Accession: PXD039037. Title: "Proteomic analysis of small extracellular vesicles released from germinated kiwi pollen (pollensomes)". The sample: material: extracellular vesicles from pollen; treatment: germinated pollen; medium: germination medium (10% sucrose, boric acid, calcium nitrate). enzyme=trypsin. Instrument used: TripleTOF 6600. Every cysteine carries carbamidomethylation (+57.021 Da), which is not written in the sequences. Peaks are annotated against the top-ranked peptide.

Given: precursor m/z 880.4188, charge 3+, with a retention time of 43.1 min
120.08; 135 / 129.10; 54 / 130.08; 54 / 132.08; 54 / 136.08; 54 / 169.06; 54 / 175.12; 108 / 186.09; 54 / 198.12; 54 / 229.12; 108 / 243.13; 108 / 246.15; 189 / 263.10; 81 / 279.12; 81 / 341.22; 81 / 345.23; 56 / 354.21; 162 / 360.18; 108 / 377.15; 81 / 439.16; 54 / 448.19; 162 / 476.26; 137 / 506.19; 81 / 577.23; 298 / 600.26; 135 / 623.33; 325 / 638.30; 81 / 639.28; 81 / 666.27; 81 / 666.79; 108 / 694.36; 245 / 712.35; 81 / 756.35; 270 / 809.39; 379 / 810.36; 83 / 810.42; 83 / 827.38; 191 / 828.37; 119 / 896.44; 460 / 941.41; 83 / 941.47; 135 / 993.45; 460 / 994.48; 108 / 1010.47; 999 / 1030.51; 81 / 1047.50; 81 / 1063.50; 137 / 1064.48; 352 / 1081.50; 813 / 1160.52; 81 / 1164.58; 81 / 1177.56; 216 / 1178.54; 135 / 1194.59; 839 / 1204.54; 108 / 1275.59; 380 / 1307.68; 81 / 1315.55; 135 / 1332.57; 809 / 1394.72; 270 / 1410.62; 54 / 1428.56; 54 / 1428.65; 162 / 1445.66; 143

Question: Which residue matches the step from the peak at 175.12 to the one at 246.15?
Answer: The difference is 71.03, which corresponds to alanine (A), residue mass 71.04.

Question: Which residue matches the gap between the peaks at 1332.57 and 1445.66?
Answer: Taking the difference yields 113.09, in agreement with leucine or isoleucine (L/I), residue mass 113.08.

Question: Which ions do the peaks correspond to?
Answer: imm F at 120.08; y1 at 175.12; int(AN) at 186.09; b2 at 229.12; y2 at 246.15; int(FD) at 263.10; int(FM) at 279.12; y3 at 345.23; int(ANFD) at 448.19; y4 at 476.26; int(NFDE) at 506.19; b5 at 600.26; y5 at 623.33; b6-H2O at 639.28; y6 at 694.36; b7 at 756.35; y7 at 809.39; b8-NH3 at 810.36; b8 at 827.38; y8 at 896.44; y9-NH3 at 993.45; y9 at 1010.47; y10-H2O at 1063.50; y10-NH3 at 1064.48; y10 at 1081.50; y11-NH3 at 1177.56; y11 at 1194.59; y12 at 1307.68; b12-NH3 at 1315.55; b12 at 1332.57; b13-NH3 at 1428.65; b13 at 1445.66

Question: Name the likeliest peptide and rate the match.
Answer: VENQEGVANFDEILANSDAFMVAR
Confidence: 99%

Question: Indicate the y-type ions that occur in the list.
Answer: y1, y2, y3, y4, y5, y6, y7, y8, y9, y10, y11 and y12.

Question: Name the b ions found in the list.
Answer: b2, b5, b7, b8, b12 and b13.

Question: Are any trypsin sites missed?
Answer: Zero missed sites.